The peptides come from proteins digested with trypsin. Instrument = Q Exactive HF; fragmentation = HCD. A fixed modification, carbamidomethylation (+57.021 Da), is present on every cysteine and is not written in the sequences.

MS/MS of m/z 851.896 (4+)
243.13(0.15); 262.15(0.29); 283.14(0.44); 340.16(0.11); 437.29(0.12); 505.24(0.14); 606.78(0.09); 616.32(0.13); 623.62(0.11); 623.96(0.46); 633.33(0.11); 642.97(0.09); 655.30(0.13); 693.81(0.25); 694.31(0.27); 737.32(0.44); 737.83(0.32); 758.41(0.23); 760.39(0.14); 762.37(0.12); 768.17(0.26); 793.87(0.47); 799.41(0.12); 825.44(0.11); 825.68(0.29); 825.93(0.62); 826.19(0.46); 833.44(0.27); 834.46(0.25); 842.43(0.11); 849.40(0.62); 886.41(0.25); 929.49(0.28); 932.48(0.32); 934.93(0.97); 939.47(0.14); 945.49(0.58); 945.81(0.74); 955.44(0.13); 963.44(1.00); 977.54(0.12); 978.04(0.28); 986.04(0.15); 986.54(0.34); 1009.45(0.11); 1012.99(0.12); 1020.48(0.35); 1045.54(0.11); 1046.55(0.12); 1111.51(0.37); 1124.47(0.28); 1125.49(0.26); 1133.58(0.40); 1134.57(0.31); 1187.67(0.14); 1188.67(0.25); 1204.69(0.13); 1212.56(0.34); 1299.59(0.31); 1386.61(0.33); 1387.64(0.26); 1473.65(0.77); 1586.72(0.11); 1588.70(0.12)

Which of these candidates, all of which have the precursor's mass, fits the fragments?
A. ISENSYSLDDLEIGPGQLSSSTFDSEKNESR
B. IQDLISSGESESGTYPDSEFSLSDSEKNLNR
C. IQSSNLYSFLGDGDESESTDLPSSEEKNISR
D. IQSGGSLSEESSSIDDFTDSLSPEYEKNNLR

Pick A, ISENSYSLDDLEIGPGQLSSSTFDSEKNESR.

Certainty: secure, 99%
Annotated peaks: internal LE 243.13; y2 262.15; internal PGQ 283.14; internal GPGQ 340.16; y4 505.24; y10++ 606.78; y17+++ 623.62; y5 633.33; y12++ 693.81; b6 694.31; y13++ 737.32; y6 762.37; y14++ 793.87; y7 849.40; y16++ 886.41; y17++ 934.93; y18++ 963.44; b9 1009.45; y9 1111.51; b10 1124.47; y10 1212.56; y11 1299.59; y12 1386.61; y13 1473.65; y14 1586.72